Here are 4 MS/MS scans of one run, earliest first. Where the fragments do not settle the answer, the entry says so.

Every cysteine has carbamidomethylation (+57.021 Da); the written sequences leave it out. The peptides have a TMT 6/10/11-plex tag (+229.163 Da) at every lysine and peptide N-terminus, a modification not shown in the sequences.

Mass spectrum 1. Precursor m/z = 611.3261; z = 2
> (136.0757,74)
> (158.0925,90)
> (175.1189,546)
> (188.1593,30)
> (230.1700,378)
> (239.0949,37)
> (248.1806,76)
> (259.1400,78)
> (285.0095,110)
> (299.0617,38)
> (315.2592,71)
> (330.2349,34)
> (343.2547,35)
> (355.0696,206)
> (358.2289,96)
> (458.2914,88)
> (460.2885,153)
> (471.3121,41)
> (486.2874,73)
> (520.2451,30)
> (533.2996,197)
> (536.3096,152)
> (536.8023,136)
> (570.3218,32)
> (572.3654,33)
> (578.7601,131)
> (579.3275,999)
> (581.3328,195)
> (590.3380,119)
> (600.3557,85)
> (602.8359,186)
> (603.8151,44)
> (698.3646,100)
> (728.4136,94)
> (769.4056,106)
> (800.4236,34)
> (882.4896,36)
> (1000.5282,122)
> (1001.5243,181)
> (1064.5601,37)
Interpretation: QQM(+15.99)EALTR [0.65]; else none of these [0.35]
Peak labels: 579.3275 = prec-CH4SO(2+); 175.1189 = y1; 230.1700 = cleaved tag; 460.2885 = y4; 769.4056 = b5-CH4SO; 698.3646 = b4-CH4SO; 358.2289 = b1; 158.0925 = y1-NH3; 458.2914 = a2; 259.1400 = y2-NH3; 486.2874 = b2; 882.4896 = b6-CH4SO; 800.4236 = y7-CH4SO; 330.2349 = a1

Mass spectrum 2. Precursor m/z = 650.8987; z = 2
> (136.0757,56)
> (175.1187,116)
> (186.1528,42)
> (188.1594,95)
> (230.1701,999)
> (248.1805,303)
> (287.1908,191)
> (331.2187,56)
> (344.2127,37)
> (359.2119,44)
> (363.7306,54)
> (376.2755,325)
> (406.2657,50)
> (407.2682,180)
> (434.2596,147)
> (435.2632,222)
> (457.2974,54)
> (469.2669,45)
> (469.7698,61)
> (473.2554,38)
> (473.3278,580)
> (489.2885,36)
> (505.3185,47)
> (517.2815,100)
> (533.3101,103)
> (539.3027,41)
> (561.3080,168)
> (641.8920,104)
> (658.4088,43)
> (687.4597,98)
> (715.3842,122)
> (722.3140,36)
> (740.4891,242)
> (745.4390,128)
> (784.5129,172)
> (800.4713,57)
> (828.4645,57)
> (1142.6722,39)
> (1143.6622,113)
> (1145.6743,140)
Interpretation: TTEPGIPK [0.85]; else none of these [0.15]
Peak labels: 230.1701 = cleaved tag; 473.3278 = y2; 376.2755 = y1; 740.4891 = y5; 435.2632 = y6(2+); 561.3080 = b3; 715.3842 = b5; 641.8920 = prec-H2O(2+); 533.3101 = a3; 800.4713 = a6; 828.4645 = b6; 331.2187 = b1

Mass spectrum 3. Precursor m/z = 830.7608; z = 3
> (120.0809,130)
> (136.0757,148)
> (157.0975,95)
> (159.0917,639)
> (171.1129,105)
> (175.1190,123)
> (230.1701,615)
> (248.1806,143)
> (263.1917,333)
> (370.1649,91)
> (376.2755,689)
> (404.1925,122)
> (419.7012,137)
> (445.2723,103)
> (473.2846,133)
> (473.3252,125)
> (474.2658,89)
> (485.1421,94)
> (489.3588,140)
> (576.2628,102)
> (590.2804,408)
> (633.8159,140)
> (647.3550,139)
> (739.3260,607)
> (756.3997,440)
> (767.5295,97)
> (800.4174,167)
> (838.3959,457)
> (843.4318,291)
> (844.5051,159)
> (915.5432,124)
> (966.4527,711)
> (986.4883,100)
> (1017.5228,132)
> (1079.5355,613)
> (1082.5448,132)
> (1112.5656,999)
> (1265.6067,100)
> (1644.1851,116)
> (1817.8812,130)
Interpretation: ADCYVQLWLPTASPSPAQTR [0.99]
Peak labels: 1112.5656 = y11; 966.4527 = b6; 159.0917 = W immonium; 230.1701 = cleaved tag; 1079.5355 = b7; 739.3260 = b4; 838.3959 = b5; 756.3997 = y7; 843.4318 = y8; 136.0757 = Y immonium; 175.1190 = y1; 576.2628 = b3; 1265.6067 = b8

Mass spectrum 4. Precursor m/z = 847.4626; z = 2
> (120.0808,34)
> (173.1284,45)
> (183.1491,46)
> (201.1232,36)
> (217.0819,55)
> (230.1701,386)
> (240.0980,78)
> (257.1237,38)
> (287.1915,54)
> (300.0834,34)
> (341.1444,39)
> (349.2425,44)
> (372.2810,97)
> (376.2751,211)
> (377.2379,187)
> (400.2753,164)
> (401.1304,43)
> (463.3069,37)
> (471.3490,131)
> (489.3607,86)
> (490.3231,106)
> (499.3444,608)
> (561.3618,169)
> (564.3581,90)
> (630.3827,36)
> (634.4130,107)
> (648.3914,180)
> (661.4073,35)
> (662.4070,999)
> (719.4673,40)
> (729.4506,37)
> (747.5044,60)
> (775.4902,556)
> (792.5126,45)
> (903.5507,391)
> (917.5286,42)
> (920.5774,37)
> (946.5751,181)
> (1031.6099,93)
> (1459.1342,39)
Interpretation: unidentified

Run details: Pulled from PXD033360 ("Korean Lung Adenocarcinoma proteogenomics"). The analysed material came from Homo sapiens. Sample conditions: material: lung tissue; clinical group: never-smoker lung adenocarcinoma without EGFR or ALK alteration; extract: tryptic peptides, high-pH reversed-phase fraction, global proteome; fraction: 12. The protease here was trypsin. MS2 spectra: HCD, acquired on Q Exactive.